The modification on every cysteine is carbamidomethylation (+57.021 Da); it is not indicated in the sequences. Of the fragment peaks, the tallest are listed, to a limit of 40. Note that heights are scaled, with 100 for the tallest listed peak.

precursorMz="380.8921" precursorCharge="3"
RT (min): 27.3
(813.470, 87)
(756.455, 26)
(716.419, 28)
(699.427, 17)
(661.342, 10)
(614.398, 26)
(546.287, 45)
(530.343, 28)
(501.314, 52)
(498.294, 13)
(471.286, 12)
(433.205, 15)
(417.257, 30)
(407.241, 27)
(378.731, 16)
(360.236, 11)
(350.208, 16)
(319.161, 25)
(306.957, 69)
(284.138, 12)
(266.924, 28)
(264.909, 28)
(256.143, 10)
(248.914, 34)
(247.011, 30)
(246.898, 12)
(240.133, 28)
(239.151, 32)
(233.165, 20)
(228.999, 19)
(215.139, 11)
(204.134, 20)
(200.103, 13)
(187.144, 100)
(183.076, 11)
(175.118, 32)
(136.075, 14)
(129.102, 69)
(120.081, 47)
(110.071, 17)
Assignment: AQKPWLK(gg)R [confident]
Mods: a diglycine remnant of ubiquitin on K7 | Elemental formula: C52H85N17O12 | Calculated monoisotopic mass: 1139.6564 Da | Share of listed intensity explained: 23% | Bonds covered: 6 of 7 | Measured neutral mass: 1139.654 Da | Stretches of unproven order: A1-Q2
Ion assignments: {"175.118": "y1", "417.257": "y2", "530.343": "y3", "716.419": "y4", "813.470": "y5", "407.241": "y5++", "471.286": "y6++", "200.103": "b2", "183.076": "b2-NH3"}

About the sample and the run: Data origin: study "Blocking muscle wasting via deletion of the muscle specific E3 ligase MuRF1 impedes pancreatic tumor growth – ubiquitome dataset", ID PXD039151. Derived from Mus musculus. The sample: material: tibialis anterior muscle (pooled); extract: diGly (K-ε-GG) ubiquitin remnant peptide enrichment. The digest was prepared with trypsin. Instrument used: Orbitrap Fusion Lumos. Fragmentation used: HCD.